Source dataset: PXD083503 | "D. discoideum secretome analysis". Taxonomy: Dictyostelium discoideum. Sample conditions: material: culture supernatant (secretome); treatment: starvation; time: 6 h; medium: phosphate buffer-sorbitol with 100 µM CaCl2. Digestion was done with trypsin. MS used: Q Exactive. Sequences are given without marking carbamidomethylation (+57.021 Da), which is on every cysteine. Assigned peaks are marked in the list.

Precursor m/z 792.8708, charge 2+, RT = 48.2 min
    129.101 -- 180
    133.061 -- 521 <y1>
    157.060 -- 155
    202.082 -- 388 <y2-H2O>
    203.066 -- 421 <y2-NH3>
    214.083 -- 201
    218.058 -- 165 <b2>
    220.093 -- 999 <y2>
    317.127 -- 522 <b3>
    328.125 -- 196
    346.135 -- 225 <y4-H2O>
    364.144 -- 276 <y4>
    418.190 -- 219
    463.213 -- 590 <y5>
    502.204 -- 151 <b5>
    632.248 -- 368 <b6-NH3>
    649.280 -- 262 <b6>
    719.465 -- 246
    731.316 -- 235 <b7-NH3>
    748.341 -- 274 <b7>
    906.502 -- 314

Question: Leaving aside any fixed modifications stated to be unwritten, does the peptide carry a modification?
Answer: Negative.

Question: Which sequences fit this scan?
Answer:
1. CGVANFVSSSIVGSSN (confidence 0.99)

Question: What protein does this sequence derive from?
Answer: Cysteine protease (DDB_G0291191, Q54F16), residues 337 to 352.

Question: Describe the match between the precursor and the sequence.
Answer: The expected m/z is 792.8698, making the error +1.3 ppm.